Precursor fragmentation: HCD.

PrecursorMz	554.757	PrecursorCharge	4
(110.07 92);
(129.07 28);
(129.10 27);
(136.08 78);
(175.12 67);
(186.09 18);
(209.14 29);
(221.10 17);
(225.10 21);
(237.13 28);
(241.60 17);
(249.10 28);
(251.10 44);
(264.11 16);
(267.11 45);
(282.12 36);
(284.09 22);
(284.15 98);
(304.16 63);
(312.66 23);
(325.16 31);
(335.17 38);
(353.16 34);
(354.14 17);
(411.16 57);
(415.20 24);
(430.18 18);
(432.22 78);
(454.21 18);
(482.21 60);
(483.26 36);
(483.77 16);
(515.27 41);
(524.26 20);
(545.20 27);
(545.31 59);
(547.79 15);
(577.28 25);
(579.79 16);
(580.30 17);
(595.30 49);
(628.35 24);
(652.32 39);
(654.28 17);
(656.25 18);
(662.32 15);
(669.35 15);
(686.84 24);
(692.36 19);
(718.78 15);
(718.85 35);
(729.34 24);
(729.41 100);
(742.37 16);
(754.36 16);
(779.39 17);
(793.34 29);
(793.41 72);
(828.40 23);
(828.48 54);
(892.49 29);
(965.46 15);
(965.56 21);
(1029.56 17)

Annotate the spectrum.
175.12,y1
304.16,y2
432.22,y3
515.27,y8++
129.07,b2
353.16,b4
482.21,b5
241.60,b5++
415.20,y3-NH3
483.26,y8-CH4SO++
325.16,a4
264.11,int. GSH-H2O
282.12,int. GSH
354.14,int. SHE
411.16,int. GSHE
545.20,int. DYEH
110.07,Imm-H
136.08,Imm-Y

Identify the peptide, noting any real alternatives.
{"AGSHELGQDYEHVTM[Oxidation]LQER": "99%"}

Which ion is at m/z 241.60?
The ion observed at m/z 241.60 is b5++. It represents the first 5 residues (AGSHE), charge 2+.

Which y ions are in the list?
y1, y2, y3 and y8.

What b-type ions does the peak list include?
b2, b4 and b5.

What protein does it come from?
Spectrin beta chain, non-erythrocytic 1 (SPTBN1, Q01082), residues 1721 to 1739.